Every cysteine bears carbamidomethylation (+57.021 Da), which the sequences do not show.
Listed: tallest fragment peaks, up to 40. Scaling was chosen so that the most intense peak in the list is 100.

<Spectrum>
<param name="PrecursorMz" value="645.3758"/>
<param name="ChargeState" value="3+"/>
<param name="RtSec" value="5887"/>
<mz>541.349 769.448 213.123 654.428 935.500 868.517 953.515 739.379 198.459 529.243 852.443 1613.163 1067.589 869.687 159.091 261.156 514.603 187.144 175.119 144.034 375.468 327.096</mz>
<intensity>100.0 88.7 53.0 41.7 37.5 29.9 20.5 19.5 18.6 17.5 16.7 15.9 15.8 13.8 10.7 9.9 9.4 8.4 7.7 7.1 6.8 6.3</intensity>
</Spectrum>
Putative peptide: KGPDMPLLTLVDLPGLVR (probable, 90%)
Chemical formula: C88H152N22O24S
Mass error: -0.8 ppm
Backbone bonds with an ion: 8 of 17
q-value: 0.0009
Precursor neutral mass: 1933.106 Da
Stretches of unproven order: K1-M5, P6-L7, L8-T9, P14-V17
Fragment matches: y5 = 541.349; y7 = 769.448; y6 = 654.428; b9-H2O = 935.500; y8 = 868.517; b9 = 953.515; b7 = 739.379; b5 = 529.243; y1 = 175.119

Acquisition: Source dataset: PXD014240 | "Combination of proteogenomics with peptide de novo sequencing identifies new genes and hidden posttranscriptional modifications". organism=Sordaria macrospora. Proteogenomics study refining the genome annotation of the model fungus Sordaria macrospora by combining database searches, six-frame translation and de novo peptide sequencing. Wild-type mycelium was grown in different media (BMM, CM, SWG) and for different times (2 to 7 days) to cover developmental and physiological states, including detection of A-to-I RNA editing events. Sample details: strain: R19027 (wild type); genotype: wild type; genome: PRJNA391581; material: mycelium; time: 7 days; medium: BMM liquid medium; method: trypsin digestion, pH 8. Protease for the digest: trypsin.